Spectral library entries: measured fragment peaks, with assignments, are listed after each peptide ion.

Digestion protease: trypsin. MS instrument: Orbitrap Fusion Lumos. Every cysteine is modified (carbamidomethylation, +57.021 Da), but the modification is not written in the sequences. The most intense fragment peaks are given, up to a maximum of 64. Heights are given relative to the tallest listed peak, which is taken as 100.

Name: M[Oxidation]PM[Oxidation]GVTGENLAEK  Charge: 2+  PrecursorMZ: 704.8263
129.065 12
129.102 100 "y1-H2O"
130.086 19 "y1-NH3"
136.075 27
141.102 33
147.112 50 "y1"
169.097 38
175.119 17
178.284 11
181.097 17 "b2-CH4SO"
185.091 14
185.164 12
187.071 19
200.140 11
201.087 16
212.103 11
213.086 20
218.149 17
234.123 61
240.097 22
240.134 17
244.092 15
244.164 14
245.095 19 "b2"
258.109 14
258.144 17 "y2-H2O"
262.118 24
276.156 18 "y2"
347.191 20 "y3"
404.213 14
409.188 17
411.170 22
532.271 39
574.298 17
598.780 13
599.306 12 "y12-CH4SO++"
604.302 11
631.309 14 "y12++"
640.825 29
642.367 16
661.311 15
663.822 23
672.828 35 "precursor-CH4SO++"
673.319 16
685.394 15
695.838 15
696.330 15
718.338 33
758.350 12
760.381 31 "y7"
833.365 38
856.413 14
861.429 72 "y8"
871.468 42
885.383 12
913.429 18
949.379 11 "b9"
984.466 20
1000.513 42
1017.514 51 "y10"
1099.492 11
1100.556 18 "y11-CH4SO"
1147.579 54
1164.554 15 "y11"
Confidence: 99%

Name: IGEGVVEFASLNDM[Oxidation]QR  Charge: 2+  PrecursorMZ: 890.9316
147.113 13
169.133 20
171.112 13 "b2"
175.119 43 "y1"
183.149 31
187.071 18
197.128 28
201.123 24
211.144 20
213.087 18
215.102 9
228.135 10
229.118 26
244.093 41 "GEG internal"
286.142 12 "EGV internal"
300.156 12 "b3"
312.156 13
315.167 27 "SLN internal"
326.171 51
343.161 24 "LND internal"
357.176 12 "b4"
386.214 17 "y3-CH4SO"
389.215 20
411.224 18
414.235 11
425.240 21
428.251 23
450.211 10 "y3"
459.224 12
473.240 9
527.286 21
544.312 12
605.284 10
615.285 11 "y5-CH4SO"
648.296 9
674.343 15
679.287 14 "y5"
687.364 11
728.371 9 "y6-CH4SO"
773.405 9
792.364 10 "y6"
815.402 30 "y7-CH4SO"
832.406 11
879.400 26 "y7"
886.438 35 "y8-CH4SO"
950.438 26 "y8"
1021.512 11
1025.479 10
1033.508 44 "y9-CH4SO"
1097.500 25 "y9"
1111.499 10
1112.506 19
1118.552 15
1145.534 11
1162.549 59 "y10-CH4SO"
1208.555 55
1209.556 100
1226.550 30 "y10"
1261.616 63 "y11-CH4SO"
1267.653 14
1325.610 31 "y11"
1356.629 30
1471.657 25
1584.733 9
Confidence: 99%

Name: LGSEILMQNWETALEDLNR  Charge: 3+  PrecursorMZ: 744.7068
157.133 15
159.091 79 "imm W"
169.096 13
169.133 19
171.076 13
171.113 22 "b2"
173.091 14 "TA internal"
175.119 54 "y1"
183.111 13
183.149 26
185.166 17
187.143 25
197.128 27
199.181 21 "IL-CO internal"
201.123 43 "DL-CO internal"
211.143 17
213.086 16
213.159 29
215.138 36 "EI-CO internal"
217.081 21 "SE internal"
217.134 14
227.177 24 "IL internal"
229.118 15 "DL internal"
233.164 24
235.106 15
242.149 16
243.133 16 "EI internal"
249.160 12
255.144 15
256.091 14
258.146 18 "b3"
260.198 19
272.175 15
287.140 12
288.204 18
312.155 16
358.160 18 "LED internal"
359.194 16 "a4"
369.173 26 "b4-H2O"
387.186 40 "b4"
402.246 28 "y3"
430.165 13
472.276 19 "a5"
487.215 12
500.269 36 "b5"
517.271 38 "y4"
594.822 15
613.354 15 "b6"
646.315 67 "y5"
726.353 15
759.395 85 "y6"
779.385 14
830.438 62 "y7"
842.384 15
885.386 15
886.414 13
931.483 100 "y8"
974.512 15
986.505 16 "b9"
1042.472 21
1060.521 45 "y9"
1132.865 15
1156.586 23
1246.593 23 "y10"
Confidence: 99%

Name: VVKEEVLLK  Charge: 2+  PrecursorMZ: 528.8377
102.054 7 "imm E"
110.071 19
120.080 18
129.102 100 "y1-H2O"
130.086 18 "y1-NH3"
136.075 19
143.117 9
147.112 31 "y1"
169.133 8
171.112 6
171.148 37 "a2"
173.128 5
175.118 17
183.148 11
185.164 6
186.123 7
197.128 6
199.143 10 "b2"
201.123 6
207.112 6
216.134 6
226.118 6
235.108 6
249.159 5
260.196 8 "y2"
297.160 5
300.156 5
317.193 7
328.197 15
356.171 6
411.219 8
419.216 7
420.744 8
421.253 12 "y7-NH3++"
429.768 36 "y7++"
445.251 21
454.733 9
470.261 16
479.301 11 "y8++"
556.345 12
557.348 15
558.337 13
585.303 12
586.292 8
593.315 13
599.337 7
601.388 6 "y5"
607.279 5
622.334 6
639.380 29
655.387 40
684.387 6 "b6"
708.340 9
712.420 9 "y6-H2O"
730.432 28 "y6"
741.382 6
750.419 7
810.414 6
835.502 13
840.481 19
858.528 47 "y7"
908.457 5
918.478 5
957.590 7 "y8"
Confidence: 99%